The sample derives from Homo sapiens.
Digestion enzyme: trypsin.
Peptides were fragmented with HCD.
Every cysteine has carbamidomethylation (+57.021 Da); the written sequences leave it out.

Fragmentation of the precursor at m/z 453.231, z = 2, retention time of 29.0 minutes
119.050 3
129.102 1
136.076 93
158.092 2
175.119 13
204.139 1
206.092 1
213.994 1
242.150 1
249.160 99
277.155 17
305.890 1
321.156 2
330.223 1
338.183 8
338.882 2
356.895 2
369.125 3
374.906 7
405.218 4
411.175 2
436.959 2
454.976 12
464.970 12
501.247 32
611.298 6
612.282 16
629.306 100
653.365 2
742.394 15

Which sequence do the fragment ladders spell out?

The 2+ precursor at m/z 453.231 corresponds to a neutral mass of 904.447 Da.

y ions, from the C-terminus, starting at water plus a proton (19.018):
y1 175.119: +156.101 = R
y2 338.183: +163.064 = Y
y3 501.247: +163.064 = Y
y4 629.306: +128.059 = Q
y5 742.394: +113.088 = L/I
Last y ion to whole peptide (MH+): 163.06 = Y

Here is the b series, read from the N-terminus and starting from a proton (1.007):
b2 277.155: +276.148 = a gap consistent with L/I + Y
b3 405.218: +128.063 = Q
Between the last b ion and the whole peptide (MH+ - H2O): 482.23 = a stretch of undetermined residues

The match is YLQYYR (calculated mass 904.444 Da). The mass differences alone cannot distinguish L from I.

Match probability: 0.99
Assigned peaks: y1 +R = 175.119; y2 +Y = 338.183; y3 +Y = 501.247; y4 +Q = 629.306; y5 +L = 742.394; b2 +YL = 277.155; b3 +Q = 405.218; y1-NH3 = 158.092; y2-NH3 = 321.156; y4-H2O = 611.298; y4-NH3 = 612.282; a2 = 249.160; internal LQ = 242.150; imm(Y) = 136.076